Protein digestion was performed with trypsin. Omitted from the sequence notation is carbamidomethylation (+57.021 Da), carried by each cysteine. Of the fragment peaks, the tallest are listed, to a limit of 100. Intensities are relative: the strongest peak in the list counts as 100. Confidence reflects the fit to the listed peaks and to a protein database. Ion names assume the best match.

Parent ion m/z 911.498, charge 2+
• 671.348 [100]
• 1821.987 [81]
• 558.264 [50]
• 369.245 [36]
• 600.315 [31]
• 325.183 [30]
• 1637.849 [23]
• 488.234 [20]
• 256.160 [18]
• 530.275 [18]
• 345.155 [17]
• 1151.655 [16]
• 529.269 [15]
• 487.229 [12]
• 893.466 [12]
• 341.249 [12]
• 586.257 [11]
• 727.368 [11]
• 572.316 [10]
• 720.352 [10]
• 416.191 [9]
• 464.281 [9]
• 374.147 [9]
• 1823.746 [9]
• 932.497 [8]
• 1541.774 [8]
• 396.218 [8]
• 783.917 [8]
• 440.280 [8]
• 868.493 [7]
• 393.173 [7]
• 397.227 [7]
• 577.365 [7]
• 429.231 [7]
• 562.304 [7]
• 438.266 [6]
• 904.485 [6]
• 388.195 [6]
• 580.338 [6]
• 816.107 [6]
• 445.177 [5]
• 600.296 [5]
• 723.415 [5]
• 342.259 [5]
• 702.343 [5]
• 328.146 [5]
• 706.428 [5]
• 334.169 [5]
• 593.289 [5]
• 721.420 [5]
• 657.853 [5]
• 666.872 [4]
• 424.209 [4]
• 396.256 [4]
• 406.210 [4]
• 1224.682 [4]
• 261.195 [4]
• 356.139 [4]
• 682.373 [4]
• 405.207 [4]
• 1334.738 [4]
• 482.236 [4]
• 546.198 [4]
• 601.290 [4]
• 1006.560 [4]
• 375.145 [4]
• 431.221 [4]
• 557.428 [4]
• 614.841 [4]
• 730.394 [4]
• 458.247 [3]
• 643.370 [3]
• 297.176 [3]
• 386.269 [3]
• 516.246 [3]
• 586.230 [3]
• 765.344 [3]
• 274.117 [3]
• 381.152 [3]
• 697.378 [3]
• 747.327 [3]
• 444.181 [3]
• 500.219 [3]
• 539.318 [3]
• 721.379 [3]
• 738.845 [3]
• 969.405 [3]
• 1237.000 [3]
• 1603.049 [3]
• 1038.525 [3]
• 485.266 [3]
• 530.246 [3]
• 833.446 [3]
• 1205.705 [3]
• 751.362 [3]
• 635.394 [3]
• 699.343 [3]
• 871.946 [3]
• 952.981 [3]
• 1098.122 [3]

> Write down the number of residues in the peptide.
Residues: 18.

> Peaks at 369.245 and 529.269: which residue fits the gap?
Peak-to-peak difference 160.024; matches cysteine (C) with carbamidomethylation, residue mass 160.031.

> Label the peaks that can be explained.
y4: 464.28
y5 +L: 577.37
y7 +SG: 721.42
y8 +F: 868.49
y11 +PSV: 1151.66
y14(2+) +CAA: 727.37
y15(2+) +I: 783.92
y16 +A: 1637.85
b3 +IAA: 256.16
b4 +I: 369.25
b5 +C: 529.27
b6 +A: 600.32
b7 +A: 671.35
a4: 341.25
a6: 572.32
precursor: 1821.99
int AIC: 345.16
int FSGL: 405.21
int AAIC: 416.19
int PSVF: 431.22

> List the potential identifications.
IAAICAAPSVFSGLGFLK
Confidence in the match: 99%

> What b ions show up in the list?
b3, b4, b5, b6 and b7.